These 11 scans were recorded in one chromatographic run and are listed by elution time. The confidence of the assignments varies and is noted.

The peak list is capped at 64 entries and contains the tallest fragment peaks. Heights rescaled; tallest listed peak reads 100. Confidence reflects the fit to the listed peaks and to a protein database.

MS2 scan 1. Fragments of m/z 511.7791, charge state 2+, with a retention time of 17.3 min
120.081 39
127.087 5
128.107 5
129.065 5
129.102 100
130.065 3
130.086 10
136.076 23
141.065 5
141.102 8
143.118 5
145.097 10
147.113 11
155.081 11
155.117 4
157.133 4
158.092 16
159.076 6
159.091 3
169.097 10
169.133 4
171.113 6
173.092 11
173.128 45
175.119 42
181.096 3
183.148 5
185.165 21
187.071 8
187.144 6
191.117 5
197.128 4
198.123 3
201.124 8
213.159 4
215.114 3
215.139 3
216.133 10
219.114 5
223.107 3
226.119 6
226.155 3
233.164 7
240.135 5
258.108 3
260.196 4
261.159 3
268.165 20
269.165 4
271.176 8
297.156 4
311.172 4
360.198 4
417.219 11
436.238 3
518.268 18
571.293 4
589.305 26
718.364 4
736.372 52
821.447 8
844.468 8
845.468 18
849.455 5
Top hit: ATIFATGGAGR with an M+1 precursor
How sure: near certain, 99%
Ions assigned:
y1 +R	175.119
y4 +GAG	360.198
y5 +G	417.219
y6 +T	518.268
y7 +A	589.305
y8 +F	736.372
y9 +I	849.455
b2 +AT	173.092
y1-17	158.092
y2-17	215.114
y7-18	571.293
y8-18	718.364
b2-18	155.081
b3-18	268.165
a2	145.097
Imm-F	120.081

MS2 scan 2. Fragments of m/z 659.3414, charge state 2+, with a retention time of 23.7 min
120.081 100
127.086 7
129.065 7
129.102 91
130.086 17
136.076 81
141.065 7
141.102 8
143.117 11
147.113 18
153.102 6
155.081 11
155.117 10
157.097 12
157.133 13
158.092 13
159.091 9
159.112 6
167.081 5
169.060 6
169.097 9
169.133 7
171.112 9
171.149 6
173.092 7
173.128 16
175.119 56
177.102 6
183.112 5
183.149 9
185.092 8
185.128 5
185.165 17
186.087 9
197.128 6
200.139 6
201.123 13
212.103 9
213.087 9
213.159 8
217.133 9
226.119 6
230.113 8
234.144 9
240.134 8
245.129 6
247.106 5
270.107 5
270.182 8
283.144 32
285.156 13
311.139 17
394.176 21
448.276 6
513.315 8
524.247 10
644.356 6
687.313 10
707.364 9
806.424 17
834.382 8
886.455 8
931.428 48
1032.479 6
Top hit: FYTVVSGDTLSK with an M+1 precursor
How sure: very likely, 90%
Ions assigned:
y1 +K	147.113
y2 +S	234.144
y4 +TL	448.276
y8	806.424
b2 +FY	311.139
y1-18	129.102
y1-17	130.086
b3-18	394.176
a2	283.144
Imm-F	120.081
Imm-Y	136.076

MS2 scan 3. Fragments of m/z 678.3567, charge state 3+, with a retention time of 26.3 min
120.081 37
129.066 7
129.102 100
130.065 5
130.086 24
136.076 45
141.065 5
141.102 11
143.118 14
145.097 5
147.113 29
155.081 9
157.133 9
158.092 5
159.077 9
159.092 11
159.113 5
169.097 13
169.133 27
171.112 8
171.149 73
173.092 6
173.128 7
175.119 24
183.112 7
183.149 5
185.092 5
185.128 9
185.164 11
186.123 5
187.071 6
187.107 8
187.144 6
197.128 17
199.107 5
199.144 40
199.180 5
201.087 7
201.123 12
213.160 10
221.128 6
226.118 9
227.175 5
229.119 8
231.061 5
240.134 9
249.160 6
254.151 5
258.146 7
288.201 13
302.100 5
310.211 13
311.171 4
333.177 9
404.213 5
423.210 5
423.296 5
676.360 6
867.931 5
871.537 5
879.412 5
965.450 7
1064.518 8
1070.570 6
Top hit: VVVSDTEELLRSTAGAAGEK with an M+1 precursor
How sure: very likely, 90%
Ions assigned:
y1 +K	147.113
y3 +GE	333.177
y4 +A	404.213
y17^2	867.931
b2 +VV	199.144
y1-18	129.102
y1-17	130.086
y2-18	258.146
a2	171.149

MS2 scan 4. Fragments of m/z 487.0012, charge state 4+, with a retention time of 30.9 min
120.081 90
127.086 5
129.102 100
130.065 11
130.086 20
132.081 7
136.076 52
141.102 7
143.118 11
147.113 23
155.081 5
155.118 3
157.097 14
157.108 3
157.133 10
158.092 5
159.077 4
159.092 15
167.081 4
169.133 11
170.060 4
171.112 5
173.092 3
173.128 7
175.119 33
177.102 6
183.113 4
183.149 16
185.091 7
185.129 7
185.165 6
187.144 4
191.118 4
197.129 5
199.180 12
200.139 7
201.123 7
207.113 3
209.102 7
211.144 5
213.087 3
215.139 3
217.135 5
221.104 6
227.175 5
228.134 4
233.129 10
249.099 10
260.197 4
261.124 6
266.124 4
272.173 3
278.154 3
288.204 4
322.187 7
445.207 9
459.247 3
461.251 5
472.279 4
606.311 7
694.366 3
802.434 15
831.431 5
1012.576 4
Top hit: GVQHSTGGYLLHAIMTMK with an M+1 precursor
How sure: likely, 75%
Ions assigned:
y1 +K	147.113
y2 +M	278.154
y6	694.366
y7 +H	831.431
b2 +GV	157.097
y1-17	130.086
y2-17	261.124
y5-17	606.311
a2	129.102
internal-LHA	322.187
Imm-Y	136.076

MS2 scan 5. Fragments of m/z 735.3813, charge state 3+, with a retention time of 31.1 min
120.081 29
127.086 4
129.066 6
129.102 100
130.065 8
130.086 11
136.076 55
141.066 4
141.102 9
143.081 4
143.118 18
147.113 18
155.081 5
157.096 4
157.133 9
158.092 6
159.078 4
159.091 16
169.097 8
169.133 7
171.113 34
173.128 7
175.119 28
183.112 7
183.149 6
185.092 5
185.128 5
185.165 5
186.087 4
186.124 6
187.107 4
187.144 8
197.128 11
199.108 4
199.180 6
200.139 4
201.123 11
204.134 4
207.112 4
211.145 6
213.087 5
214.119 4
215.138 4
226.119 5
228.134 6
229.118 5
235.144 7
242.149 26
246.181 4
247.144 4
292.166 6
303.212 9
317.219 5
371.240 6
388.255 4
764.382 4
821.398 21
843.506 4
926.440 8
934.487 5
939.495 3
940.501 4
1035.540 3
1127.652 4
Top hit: YKGGKLEYVETLGGGMMAAVK with an M+2 precursor
How sure: near certain, 99%
Ions assigned:
y1 +K	147.113
y2 +V	246.181
y3 +A	317.219
y4 +A	388.255
y8	764.382
y9 +G	821.398
y10 +L	934.487
y11 +T	1035.540
b2 +YK	292.166
b8	939.495
y1-18	129.102
y1-17	130.086
internal-LGG	228.134
internal-AAV	242.149
internal-KGGK	371.240
Imm-Y	136.076
b8 M+1	940.501

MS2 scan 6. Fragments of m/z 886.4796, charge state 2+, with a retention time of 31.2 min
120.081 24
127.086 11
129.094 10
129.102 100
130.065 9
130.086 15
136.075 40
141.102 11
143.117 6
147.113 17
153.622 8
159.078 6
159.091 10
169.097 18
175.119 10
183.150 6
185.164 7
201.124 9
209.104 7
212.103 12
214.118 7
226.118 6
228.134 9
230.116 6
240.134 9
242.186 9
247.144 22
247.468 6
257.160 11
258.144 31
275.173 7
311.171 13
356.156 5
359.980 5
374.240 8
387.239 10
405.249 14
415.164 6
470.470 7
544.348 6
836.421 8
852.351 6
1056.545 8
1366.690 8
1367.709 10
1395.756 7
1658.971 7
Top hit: KLYPNVDFYSGIVQK with an M+1 precursor
How sure: near certain, 99%
Ions assigned:
y1 +K	147.113
y2 +Q	275.173
y3 +V	374.240
y5 +GI	544.348
y9	1056.545
y12 +PNV	1366.690
b2 +KL	242.186
b3 +Y	405.249
y1-18	129.102
y1-17	130.086
y2-18	257.160
y2-17	258.144
b3-18	387.239
internal-PNV	311.171
Imm-F	120.081
Imm-Y	136.075

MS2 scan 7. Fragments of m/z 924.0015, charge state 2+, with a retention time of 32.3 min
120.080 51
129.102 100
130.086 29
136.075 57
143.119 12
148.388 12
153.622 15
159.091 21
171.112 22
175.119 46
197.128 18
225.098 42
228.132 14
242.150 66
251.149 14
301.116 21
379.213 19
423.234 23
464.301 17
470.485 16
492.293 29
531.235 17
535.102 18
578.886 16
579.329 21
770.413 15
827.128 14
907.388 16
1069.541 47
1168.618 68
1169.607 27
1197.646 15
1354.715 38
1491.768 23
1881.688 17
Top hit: IGAIHSVVFGGFSAQSLR with an M+1 precursor
How sure: very likely, 90%
Ions assigned:
y1 +R	175.119
y10	1069.541
y11 +V	1168.618
y13 +SV	1354.715
y14 +H	1491.768
b2 +IG	171.112
b3 +A	242.150
b5 +IH	492.293
b6 +S	579.329
a2	143.119
a5	464.301
internal-HS	225.098
internal-IH	251.149
internal-HSVV	423.234
Imm-F	120.080

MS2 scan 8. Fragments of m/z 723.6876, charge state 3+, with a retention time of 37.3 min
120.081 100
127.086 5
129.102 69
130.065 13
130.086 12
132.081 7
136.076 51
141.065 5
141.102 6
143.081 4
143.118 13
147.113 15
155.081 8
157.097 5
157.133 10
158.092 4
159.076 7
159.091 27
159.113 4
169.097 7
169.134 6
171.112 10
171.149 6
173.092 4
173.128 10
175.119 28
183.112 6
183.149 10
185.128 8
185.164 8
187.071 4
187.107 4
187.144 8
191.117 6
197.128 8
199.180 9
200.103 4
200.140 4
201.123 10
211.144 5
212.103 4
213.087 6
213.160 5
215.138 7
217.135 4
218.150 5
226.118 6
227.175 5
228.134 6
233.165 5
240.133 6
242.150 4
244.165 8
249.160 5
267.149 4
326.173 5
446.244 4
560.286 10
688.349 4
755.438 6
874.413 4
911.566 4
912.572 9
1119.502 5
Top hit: STKPDLIFFGGMDAQGGPMAK with an M+1 precursor
How sure: very likely, 90%
Ions assigned:
y1 +K	147.113
y2 +A	218.150
y4 +PM	446.244
y6 +GG	560.286
y7 +Q	688.349
y9 +DA	874.413
y12 +GGM	1119.502
b7	755.438
y1-18	129.102
y1-17	130.086
y2-18	200.140
y2-17	201.123
internal-GGP	212.103
internal-PDL	326.173
Imm-F	120.081

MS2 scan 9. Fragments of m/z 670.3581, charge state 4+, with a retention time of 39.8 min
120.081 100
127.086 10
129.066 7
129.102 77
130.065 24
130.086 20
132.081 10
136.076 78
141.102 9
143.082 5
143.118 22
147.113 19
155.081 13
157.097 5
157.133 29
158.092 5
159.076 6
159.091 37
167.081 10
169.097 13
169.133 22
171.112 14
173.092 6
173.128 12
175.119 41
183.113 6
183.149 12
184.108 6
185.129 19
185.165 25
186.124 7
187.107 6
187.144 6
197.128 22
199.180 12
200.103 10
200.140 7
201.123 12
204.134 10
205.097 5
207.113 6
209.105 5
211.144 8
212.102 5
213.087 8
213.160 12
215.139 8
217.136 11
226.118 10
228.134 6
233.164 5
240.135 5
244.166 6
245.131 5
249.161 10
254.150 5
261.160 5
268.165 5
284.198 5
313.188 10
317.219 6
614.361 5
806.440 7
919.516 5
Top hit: LAQMPGYVAHDVAHAPVIAAFAELGK with an M+2 precursor
How sure: very likely, 90%
Ions assigned:
y1 +K	147.113
y2 +G	204.134
y3 +L	317.219
y8	806.440
y9 +I	919.516
b2 +LA	185.129
b3 +Q	313.188
y1-18	129.102
y1-17	130.086
y2-18	186.124
y2-17	187.107
a2	157.133
internal-APV	268.165
internal-VIA	284.198
Imm-F	120.081
Imm-Y	136.076

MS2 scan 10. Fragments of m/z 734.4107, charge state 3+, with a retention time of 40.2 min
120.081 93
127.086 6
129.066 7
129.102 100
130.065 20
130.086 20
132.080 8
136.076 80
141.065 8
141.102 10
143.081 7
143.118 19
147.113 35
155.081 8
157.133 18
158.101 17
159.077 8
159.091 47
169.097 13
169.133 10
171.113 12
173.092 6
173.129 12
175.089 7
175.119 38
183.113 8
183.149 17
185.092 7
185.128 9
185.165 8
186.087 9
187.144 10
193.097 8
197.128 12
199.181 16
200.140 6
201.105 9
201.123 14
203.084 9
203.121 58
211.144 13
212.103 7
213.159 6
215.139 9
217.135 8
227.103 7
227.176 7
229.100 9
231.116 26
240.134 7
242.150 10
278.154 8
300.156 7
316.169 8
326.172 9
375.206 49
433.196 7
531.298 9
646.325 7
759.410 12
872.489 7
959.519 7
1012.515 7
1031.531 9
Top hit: MVMAIKPEVLQSIIDGVPMK with an M+2 precursor
How sure: near certain, 98%
Ions assigned:
y1 +K	147.113
y2 +M	278.154
y3 +P	375.206
y5 +GV	531.298
y6 +D	646.325
y7 +I	759.410
y8 +I	872.489
y9 +S	959.519
b2 +MV	231.116
b4 +MA	433.196
y1-18	129.102
y1-17	130.086
a2	203.121
internal-MAI	316.169
internal-PEV	326.172

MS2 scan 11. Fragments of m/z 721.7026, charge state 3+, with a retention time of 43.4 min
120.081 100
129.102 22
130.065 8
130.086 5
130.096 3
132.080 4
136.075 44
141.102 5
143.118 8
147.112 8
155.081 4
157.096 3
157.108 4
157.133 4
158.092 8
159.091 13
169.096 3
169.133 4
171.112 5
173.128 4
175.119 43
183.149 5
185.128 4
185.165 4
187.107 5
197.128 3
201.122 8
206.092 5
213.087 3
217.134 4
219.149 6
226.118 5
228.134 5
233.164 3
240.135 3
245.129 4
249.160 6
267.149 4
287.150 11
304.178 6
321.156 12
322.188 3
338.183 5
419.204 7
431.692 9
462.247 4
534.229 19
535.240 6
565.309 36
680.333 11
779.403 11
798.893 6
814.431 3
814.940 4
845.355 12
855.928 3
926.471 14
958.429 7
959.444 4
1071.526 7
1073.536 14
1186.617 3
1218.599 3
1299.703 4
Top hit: FRDDGRDILFFVDNIYR with an M+2 precursor
How sure: near certain, 99%
Ions assigned:
y1 +R	175.119
y2 +Y	338.183
y4 +NI	565.309
y5 +D	680.333
y6 +V	779.403
y7 +F	926.471
y8 +F	1073.536
y9 +L	1186.617
y10 +I	1299.703
y13^2 +GRD	814.431
b2 +FR	304.178
b3 +D	419.204
b4 +D	534.229
b7^2 +GRD	431.692
b13^2	798.893
y1-18	157.108
y1-17	158.092
y2-17	321.156
b2-17	287.150
b7-17	845.355
b8-17	958.429
b9-17	1071.526
b10-17	1218.599
internal-NI	228.134
Imm-F	120.081
Imm-Y	136.075
y13^2 M+1	814.940

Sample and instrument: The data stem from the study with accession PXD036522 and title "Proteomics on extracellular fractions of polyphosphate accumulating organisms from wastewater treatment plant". An enrichment culture of polyphosphate accumulating organisms (dominated by Ca. Accumulibacter and Dechloromonas) was grown in an anaerobic-aerobic sequencing batch reactor simulating enhanced biological phosphate removal. The carbon source was switched to uniformly 13C-labelled acetate for 32 cycles (8 days), and biomass was sampled at the end of aerobic phases to follow 13C incorporation into extracellular polymeric substance proteins and estimate protein turnover. Experimental condition: organism: polyphosphate accumulating organism enrichment (Ca. Accumulibacter, Dechloromonas); material: extracellular polymeric substances of enrichment biomass; treatment: 13C-acetate labelling; medium: mineral medium with acetate and yeast extract; setting: anaerobic-aerobic sequencing batch reactor, end of aerobic phase; extract: alkaline EPS extraction (0.1 M NaOH, 80 °C). Protease: trypsin. The instrument was Q Exactive, and the fragmentation method was HCD.